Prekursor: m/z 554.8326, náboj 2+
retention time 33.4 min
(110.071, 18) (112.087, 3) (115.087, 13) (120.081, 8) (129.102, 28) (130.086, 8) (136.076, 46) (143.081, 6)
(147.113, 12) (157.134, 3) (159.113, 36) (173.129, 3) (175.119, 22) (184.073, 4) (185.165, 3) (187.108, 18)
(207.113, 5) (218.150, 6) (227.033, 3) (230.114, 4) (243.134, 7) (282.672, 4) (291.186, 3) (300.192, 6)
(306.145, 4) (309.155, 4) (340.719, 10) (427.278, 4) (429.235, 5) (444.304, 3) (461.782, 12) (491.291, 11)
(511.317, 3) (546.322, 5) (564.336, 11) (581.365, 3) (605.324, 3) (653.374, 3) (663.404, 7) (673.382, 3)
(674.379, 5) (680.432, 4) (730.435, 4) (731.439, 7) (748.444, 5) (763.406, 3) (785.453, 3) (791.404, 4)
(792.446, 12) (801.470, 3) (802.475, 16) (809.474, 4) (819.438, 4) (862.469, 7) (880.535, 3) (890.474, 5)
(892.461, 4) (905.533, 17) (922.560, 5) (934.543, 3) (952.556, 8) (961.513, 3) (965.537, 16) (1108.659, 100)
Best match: SVLEVHIRR, very strong, 99%
PTMs: none; Precursor mass error: -0.6 ppm; Bond coverage: 7 of 8
Fragment assignments:
1108.659 p
159.113 a2
175.119 y1
110.071 imm H
187.108 b2
905.533 y7-NH3
461.782 y7++
792.446 y6-NH3
564.336 y4-NH3
340.719 y5++
663.404 y5-NH3
300.192 b3
546.322 p-NH3++
922.560 y7
429.235 b4
680.432 y5
282.672 y4-NH3++
427.278 y3-NH3
809.474 y6
581.365 y4
112.087 imm R-NH3
934.543 b8
291.186 y4++
511.317 y8++
444.304 y3

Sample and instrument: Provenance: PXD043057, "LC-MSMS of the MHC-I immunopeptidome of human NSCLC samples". The sample under study is from Homo sapiens. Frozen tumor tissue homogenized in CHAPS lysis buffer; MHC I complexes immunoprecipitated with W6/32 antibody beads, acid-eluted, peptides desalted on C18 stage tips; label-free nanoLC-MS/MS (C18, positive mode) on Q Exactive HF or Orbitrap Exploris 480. The samples were not digested with a protease.